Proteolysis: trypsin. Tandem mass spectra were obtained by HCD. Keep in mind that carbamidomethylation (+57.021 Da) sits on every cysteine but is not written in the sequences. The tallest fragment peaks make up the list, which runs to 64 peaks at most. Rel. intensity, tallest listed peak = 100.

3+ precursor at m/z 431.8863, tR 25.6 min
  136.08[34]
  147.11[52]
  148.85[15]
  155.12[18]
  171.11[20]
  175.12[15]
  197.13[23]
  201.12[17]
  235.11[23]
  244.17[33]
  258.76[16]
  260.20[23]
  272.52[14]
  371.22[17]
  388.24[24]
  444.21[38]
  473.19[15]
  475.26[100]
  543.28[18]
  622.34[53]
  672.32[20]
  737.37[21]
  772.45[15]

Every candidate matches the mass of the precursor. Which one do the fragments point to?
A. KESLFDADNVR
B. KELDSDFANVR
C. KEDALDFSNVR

Choice C, KEDALDFSNVR.

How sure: 99%
Peak labels: 175.12 [y1], 388.24 [y3], 475.26 [y4], 622.34 [y5], 737.37 [y6], 444.21 [b4], 672.32 [b6], 235.11 [int. FS]